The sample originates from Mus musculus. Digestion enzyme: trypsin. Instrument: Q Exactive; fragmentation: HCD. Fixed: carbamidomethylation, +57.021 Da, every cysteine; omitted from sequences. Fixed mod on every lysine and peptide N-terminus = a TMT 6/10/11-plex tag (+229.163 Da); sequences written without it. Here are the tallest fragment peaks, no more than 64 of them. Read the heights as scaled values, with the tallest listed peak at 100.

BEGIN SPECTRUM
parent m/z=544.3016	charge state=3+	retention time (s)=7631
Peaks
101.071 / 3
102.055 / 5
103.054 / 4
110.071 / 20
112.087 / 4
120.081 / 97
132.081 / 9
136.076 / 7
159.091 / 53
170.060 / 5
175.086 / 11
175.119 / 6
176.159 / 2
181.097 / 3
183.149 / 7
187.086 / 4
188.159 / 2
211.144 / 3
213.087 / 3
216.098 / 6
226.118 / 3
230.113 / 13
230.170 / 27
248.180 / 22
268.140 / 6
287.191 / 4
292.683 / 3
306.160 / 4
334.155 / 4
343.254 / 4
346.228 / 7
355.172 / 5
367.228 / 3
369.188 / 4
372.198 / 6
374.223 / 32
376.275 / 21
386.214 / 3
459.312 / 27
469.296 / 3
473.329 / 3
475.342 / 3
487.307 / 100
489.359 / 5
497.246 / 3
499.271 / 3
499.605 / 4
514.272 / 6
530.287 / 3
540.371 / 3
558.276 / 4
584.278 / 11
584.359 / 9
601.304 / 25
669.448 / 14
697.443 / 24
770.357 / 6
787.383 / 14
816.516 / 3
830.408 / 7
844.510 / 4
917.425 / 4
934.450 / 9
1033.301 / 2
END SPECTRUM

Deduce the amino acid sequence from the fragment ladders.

Converting the precursor at m/z 544.3016 (3+) to neutral mass gives 1629.883 Da.

Reading the y ions from the C-terminus, with water plus a proton (19.018) as the start:
y2 230.113: +211.095 = maybe N + P; order not shown
y3 386.214: +156.101 = R
y4 514.272: +128.058 = Q
y5 601.304: +87.032 = S
y6 787.383: +186.079 = W
y7 934.450: +147.067 = F
Step from the last y ion to MH+: 696.44 = a gap of unknown composition

b ladder (N-terminus first), start = proton (1.007):
b1 287.191: +286.184 = G with the terminal +229.16
b2 374.223: +87.032 = S
b3 487.307: +113.084 = L/I
b4 584.359: +97.052 = P
b5 697.443: +113.084 = L/I
b6 844.510: +147.067 = F

From these steps alone: GSLPLFWSQR(211.095 Da). Read L as L or I.

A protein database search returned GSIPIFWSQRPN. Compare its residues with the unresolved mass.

PN accounts for the 211.095 gap (calc. 211.096).
The peptide's calculated mass is 1629.883 Da.

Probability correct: 0.99
Peaks accounted for:
101.07: imm(Q)
112.09: imm(R-NH3)
120.08: imm(F)
159.09: imm(W)
183.15: internal IP-CO
211.14: internal IP
213.09: y2-NH3
216.10: internal SQ
230.11: y2
230.17: cleaved tag
287.19: b1
306.16: internal FW-CO
334.16: internal FW
346.23: a2
369.19: y3-NH3
372.20: internal SQR
374.22: b2
386.21: y3
459.31: a3
469.30: b3-H2O
487.31: b3
497.25: y4-NH3
514.27: y4
558.28: internal WSQR
584.28: y5-NH3
584.36: b4
601.30: y5
669.45: a5
697.44: b5
770.36: y6-NH3
787.38: y6
816.52: a6
844.51: b6
917.43: y7-NH3
934.45: y7